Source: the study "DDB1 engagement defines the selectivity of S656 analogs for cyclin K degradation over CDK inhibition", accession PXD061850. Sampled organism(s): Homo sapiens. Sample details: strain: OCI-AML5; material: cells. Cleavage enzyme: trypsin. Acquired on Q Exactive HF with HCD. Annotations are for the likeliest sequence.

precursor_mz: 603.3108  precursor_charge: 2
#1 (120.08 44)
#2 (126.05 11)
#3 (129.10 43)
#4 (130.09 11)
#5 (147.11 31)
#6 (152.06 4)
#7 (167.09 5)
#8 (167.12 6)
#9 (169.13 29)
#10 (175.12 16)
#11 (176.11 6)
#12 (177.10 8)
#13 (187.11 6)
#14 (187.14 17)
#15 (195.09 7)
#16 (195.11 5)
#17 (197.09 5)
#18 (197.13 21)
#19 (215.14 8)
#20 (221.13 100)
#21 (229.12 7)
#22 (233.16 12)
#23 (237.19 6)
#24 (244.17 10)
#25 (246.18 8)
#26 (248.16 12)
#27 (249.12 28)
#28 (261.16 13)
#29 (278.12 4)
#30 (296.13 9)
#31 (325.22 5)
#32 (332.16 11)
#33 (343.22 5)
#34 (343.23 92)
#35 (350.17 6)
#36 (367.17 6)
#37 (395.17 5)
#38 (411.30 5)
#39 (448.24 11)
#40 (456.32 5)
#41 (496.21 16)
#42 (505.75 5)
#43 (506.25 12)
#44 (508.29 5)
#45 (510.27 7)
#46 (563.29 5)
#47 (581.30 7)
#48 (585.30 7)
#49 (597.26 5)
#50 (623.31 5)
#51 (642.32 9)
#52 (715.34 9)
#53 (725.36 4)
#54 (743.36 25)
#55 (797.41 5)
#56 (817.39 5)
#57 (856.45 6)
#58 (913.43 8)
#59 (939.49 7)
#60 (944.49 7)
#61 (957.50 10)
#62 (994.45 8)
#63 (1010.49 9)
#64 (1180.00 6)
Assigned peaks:
- y1 +K, 147.11
- y2 +T, 248.16
- y4 +AE, 448.24
- y5 +H, 585.30
- y6 +G, 642.32
- y7 +T, 743.36
- y8 +I, 856.45
- y9 +T, 957.50
- b2 +TF, 249.12
- b3 +T, 350.17
- y1-H2O, 129.10
- y1-NH3, 130.09
- y7-H2O, 725.36
- y9-H2O, 939.49
- b3-H2O, 332.16
- a2, 221.13
- int TGH-H2O, 278.12
- int TGH, 296.13
- int TGHA, 367.17
- int GHAE, 395.17
- imm(F), 120.08
Peptide: TFTITGHAETK [near certain, 99%]
Formula: C53H84N14O18 | Theoretical neutral mass: 1204.6088 Da | Bond coverage: 8 of 10 | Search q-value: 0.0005 | Source protein: Transcription factor BTF3 (BTF3, P20290) | Position in protein: 131-141 | Organism: Homo sapiens | Peptide ends: one end was not made by the enzyme | Order not fixed by the main ion series: T1-F2, A8-E9